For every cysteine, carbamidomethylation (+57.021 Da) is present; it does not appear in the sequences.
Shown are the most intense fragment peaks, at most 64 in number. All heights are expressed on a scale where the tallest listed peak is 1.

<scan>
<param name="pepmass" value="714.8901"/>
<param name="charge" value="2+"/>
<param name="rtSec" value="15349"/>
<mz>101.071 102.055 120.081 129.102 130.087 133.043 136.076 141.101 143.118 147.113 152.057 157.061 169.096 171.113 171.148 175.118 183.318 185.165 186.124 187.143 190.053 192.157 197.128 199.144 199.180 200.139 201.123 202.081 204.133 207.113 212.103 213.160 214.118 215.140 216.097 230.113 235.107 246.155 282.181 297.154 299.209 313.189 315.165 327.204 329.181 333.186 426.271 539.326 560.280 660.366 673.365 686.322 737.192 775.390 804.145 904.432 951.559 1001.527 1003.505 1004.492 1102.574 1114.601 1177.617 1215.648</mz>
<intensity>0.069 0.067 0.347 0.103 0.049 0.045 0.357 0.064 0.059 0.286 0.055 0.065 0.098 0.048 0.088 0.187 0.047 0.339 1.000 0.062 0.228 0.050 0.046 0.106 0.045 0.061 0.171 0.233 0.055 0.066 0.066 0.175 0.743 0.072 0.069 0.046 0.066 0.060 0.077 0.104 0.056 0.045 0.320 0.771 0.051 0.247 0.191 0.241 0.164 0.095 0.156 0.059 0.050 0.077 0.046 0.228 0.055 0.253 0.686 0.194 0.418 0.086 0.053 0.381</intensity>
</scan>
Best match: NSILSQILAQDAR, probability 90%
Modifications: none
Error: -5.3 ppm
Share of listed intensity explained: 15%
Bonds covered: 7 of 12
Precursor neutral mass: 1427.766 Da
Stretches of unproven order: N1-S2, S5-I7, A9-D11
Annotated peaks: 101.07: Q immonium; 175.12: y1; 202.08: b2; 246.16: y2; 297.15: b3-18; 315.17: b3; 560.28: y5; 673.37: y6; 1001.53: y9; 1114.60: y10

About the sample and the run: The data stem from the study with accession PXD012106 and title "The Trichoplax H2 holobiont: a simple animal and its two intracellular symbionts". Source species: Trichoplax sp. H2. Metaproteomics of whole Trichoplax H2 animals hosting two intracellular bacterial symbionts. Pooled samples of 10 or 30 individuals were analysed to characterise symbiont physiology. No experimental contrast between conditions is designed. Experimental condition: material: whole animals. The proteins had been digested by trypsin. The spectra come from Q Exactive, and fragmentation was by HCD.